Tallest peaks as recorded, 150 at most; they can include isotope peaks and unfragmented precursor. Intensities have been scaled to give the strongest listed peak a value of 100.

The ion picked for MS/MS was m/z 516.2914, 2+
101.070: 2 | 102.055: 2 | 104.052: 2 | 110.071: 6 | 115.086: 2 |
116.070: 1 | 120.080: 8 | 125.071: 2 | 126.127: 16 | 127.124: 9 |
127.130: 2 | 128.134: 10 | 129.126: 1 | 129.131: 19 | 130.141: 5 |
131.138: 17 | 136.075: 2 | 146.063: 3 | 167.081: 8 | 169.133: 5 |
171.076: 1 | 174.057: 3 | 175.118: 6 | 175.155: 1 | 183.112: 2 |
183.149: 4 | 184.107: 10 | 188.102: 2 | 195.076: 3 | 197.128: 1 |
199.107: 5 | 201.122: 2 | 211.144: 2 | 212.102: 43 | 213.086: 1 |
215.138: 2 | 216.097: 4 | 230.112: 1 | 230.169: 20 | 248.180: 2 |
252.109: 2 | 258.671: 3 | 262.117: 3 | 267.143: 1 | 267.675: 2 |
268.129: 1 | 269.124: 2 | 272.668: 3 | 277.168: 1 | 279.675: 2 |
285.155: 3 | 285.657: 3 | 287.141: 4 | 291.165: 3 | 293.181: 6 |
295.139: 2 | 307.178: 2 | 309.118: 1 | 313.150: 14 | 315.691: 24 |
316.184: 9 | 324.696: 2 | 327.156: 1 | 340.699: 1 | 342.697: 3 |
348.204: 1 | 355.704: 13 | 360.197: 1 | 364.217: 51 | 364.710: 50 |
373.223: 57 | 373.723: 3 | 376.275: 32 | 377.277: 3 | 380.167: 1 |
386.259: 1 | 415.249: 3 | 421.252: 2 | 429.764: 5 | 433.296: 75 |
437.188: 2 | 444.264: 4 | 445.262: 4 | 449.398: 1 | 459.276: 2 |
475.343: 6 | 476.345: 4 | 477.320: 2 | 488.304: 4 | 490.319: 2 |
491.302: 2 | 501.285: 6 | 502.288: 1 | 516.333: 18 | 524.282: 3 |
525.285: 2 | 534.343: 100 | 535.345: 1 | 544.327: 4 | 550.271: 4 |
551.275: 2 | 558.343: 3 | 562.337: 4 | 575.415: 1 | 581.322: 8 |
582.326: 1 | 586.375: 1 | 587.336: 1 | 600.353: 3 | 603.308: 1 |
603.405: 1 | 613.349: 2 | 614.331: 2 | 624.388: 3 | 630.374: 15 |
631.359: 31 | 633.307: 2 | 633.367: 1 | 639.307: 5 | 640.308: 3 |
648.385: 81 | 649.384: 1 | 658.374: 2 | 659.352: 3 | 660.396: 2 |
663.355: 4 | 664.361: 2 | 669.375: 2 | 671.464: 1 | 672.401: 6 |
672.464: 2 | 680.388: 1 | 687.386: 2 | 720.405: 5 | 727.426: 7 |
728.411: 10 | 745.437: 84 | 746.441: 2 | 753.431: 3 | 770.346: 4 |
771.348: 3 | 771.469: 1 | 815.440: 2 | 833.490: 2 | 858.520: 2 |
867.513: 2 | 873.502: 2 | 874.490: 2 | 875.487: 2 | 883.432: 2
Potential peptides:
  (ac)-MLPNTGK(tmt), 99%
Modifications: acetylation on the N-terminus and a TMT 6/10/11-plex tag on K7
Precursor mass error: -0.2 ppm
Intensity explained: 75%
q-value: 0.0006
Protein's organism: Felis catus
Neutral mass: 1030.568 Da
Order not shown by the fragments: none
Assignments: 534.343 y3, 745.437 y5, 648.385 y4, 433.296 y2, 373.223 y5++, 364.217 y5-H2O++, 364.710 y5-NH3++, 212.102 int PN, 376.275 y1, 631.359 y4-NH3, 315.691 y4-H2O++, 230.169 intact tag, 129.131 tag reporter, 516.333 y3-H2O, 131.138 tag reporter, 126.127 tag reporter, 630.374 y4-H2O, 313.150 int PNT, 728.411 y5-NH3, 184.107 int PN-CO, 128.134 tag reporter, 316.184 y4-NH3++, 127.124 tag reporter, 727.426 y5-H2O, 130.141 tag reporter, 429.764 y6++, 216.097 int NT, 287.141 b2, 183.149 int LP-CO, 146.063 a1, 174.057 b1, 377.277 y1 M+1, 373.723 y5++ M+1, 104.052 Imm-M, 211.144 int LP, 324.696 y4++, 421.252 y6-NH3++, 858.520 y6, 746.441 y5 M+1, 127.130 tag reporter, 188.102 int NT-CO, 295.139 int PNT-H2O, 649.384 y4 M+1, 129.126 tag reporter, 535.345 y3 M+1

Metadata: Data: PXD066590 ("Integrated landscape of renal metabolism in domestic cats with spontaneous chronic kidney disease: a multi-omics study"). The sample was taken from Felis catus. Conditions of this sample: material: kidney cortex. Protein digestion was performed with trypsin. What were the spectra measured on? Orbitrap Fusion Lumos.